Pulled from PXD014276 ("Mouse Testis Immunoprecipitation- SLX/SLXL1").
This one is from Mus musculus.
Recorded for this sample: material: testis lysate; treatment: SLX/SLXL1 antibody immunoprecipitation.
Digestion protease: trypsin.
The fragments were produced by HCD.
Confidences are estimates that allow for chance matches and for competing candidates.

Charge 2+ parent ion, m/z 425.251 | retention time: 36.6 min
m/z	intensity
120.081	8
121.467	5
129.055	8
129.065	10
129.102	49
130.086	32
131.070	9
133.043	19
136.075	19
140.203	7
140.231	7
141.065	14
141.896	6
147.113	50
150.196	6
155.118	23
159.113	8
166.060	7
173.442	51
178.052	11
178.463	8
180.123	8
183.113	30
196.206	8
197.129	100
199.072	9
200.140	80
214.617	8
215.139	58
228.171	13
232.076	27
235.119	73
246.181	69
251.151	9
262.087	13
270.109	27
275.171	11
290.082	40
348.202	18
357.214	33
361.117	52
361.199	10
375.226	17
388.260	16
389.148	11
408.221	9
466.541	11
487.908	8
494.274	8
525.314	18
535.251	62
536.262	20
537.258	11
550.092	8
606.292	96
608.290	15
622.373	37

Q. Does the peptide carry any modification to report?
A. No, there is none to report.

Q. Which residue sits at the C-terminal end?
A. Lysine (K)

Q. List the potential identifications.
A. NLPHLQK (prob. 95%)

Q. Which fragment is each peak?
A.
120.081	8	none
121.467	5	none
129.055	8	none
129.065	10	none
129.102	49	y1-H2O
130.086	32	y1-NH3
131.070	9	none
133.043	19	none
136.075	19	none
140.203	7	none
140.231	7	none
141.065	14	none
141.896	6	none
147.113	50	y1
150.196	6	none
155.118	23	none
159.113	8	none
166.060	7	none
173.442	51	none
178.052	11	none
178.463	8	none
180.123	8	none
183.113	30	none
196.206	8	none
197.129	100	none
199.072	9	none
200.140	80	a2
214.617	8	none
215.139	58	none
228.171	13	none
232.076	27	none
235.119	73	none
246.181	69	none
251.151	9	none
262.087	13	none
270.109	27	none
275.171	11	y2
290.082	40	none
348.202	18	none
357.214	33	none
361.117	52	none
361.199	10	none
375.226	17	none
388.260	16	y3
389.148	11	none
408.221	9	none
466.541	11	none
487.908	8	none
494.274	8	none
525.314	18	y4
535.251	62	none
536.262	20	none
537.258	11	none
550.092	8	none
606.292	96	none
608.290	15	none
622.373	37	y5

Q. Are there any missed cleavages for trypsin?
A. Count: 0.

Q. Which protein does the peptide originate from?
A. Cilia- and flagella-associated protein 410 (Cfap410, Q8C6G1), residues 114 to 120.

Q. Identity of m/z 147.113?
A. It is y1 at m/z 147.113: the last residue (K), charge 1+.

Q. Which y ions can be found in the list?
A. y1, y2, y3, y4 and y5.